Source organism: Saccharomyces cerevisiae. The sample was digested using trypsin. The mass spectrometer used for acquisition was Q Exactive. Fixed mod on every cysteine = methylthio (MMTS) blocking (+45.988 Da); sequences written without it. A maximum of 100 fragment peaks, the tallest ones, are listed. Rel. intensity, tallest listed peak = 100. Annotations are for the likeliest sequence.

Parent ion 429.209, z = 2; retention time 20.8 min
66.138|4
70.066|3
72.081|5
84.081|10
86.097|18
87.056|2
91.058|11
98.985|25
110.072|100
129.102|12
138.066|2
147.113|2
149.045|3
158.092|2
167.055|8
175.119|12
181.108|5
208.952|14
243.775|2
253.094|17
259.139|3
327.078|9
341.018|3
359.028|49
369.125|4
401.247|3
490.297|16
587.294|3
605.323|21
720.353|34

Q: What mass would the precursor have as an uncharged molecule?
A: Computed: 856.403 Da. Method: (m/z − 1.00728) × 2.

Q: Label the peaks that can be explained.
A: y1 at 175.119, y4 at 490.297, y5 at 605.323, y6 at 720.353, b2 at 253.094, y1-NH3 at 158.092, y2-NH3 at 259.139, Imm-L/I at 86.097, Imm-H at 110.072

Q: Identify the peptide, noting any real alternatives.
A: {"HDDLTTR": 0.99}

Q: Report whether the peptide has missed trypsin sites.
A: No missed sites.